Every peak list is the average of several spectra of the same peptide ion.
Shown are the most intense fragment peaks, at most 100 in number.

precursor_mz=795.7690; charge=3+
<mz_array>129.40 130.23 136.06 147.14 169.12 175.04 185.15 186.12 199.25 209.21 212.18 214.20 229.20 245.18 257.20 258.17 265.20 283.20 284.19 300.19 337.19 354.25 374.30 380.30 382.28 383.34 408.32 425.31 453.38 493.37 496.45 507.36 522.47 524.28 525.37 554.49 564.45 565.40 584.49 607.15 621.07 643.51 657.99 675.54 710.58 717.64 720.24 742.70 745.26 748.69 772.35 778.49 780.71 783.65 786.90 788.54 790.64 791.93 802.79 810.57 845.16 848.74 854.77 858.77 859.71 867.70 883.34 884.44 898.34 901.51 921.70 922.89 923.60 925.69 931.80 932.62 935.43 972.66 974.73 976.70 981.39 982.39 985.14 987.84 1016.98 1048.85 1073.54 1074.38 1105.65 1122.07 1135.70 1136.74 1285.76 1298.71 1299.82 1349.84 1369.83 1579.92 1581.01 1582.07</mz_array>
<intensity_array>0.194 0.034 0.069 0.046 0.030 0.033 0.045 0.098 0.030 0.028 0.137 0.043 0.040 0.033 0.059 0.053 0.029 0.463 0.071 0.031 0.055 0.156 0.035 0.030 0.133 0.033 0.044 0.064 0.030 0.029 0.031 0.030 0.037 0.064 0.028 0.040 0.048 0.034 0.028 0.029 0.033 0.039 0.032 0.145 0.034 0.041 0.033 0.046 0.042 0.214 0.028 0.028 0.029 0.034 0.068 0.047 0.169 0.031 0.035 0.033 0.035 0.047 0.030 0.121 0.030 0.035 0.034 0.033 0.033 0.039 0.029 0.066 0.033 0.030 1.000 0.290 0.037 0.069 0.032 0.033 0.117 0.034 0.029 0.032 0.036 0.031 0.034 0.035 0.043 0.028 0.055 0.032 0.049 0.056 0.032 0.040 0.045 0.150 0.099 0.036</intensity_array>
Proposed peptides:
  AAPNAVPGKPLAYYALREEVQK (prob. 0.99)
Monoisotopic mass: 2384.2852 Da
Cleavages seen: 12 of 21
Stretches of unproven order: P3-N4, P7-K9, P10-L11, L16-E19, V20-Q21
Fragment ions:
147.14  y1
374.30  y3
901.51  y7
972.66  y8
1135.70  y9
1298.71  y10
1369.83  y11
1579.92  y13
931.80  y16²⁺
981.39  y17²⁺
748.69  y20³⁺
354.25  b4
425.31  b5
524.28  b6
257.20  y2-H2O
337.19  b4-NH3
507.36  b6-NH3
212.18  a3
790.64  y13²⁺ or b16-H2O²⁺
136.06  immonium Y
525.37  b6 13C
1136.74  y9 13C
1299.82  y10 13C
1581.01  y13 13C

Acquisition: Taxonomy: Zea mays. Frag. method: HCD. MS2 resolution: low (0.5 m/z tolerance).